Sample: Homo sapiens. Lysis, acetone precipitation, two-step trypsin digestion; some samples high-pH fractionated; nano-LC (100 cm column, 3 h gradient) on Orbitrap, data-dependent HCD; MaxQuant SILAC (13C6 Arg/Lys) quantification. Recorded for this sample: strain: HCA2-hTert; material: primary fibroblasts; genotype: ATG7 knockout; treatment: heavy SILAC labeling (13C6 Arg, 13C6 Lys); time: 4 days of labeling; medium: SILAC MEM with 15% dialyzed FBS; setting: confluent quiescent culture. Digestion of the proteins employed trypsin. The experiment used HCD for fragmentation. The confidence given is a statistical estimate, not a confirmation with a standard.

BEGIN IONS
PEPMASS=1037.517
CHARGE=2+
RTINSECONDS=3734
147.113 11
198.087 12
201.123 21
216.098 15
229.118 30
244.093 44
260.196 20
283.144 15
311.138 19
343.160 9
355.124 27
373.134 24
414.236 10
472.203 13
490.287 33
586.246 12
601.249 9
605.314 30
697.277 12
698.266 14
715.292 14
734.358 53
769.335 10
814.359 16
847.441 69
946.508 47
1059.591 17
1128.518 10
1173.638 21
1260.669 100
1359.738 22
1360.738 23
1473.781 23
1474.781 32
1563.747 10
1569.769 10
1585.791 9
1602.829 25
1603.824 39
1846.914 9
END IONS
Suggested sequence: VENQ(deam)ENVSNLVIEDTELK
Confidence: 95%
Other candidates: none found
Mods: deamidation on Q4
Chemical formula: C87H144N22O36
Bond coverage: 15 of 17
Precursor neutral mass: 2073.019 Da
Explained peaks:
ion	m/z
y1	147.113
a2	201.123
int EN-CO	216.098
b2	229.118
int EN	244.093
y2	260.196
b3	343.160
int ENQ(deam)-H2O	355.124
int ENQ(deam)	373.134
int VSNL	414.236
b4	472.203
y4	490.287
b5	601.249
y5	605.314
b6-H2O	697.277
b6-NH3	698.266
b6	715.292
y6	734.358
b7	814.359
y7	847.441
y8	946.508
y9	1059.591
b10	1128.518
y10	1173.638
y11	1260.669
y12	1359.738
y12 M+1	1360.738
y13	1473.781
y13 M+1	1474.781
y14-NH3	1585.791
y14	1602.829
y14 M+1	1603.824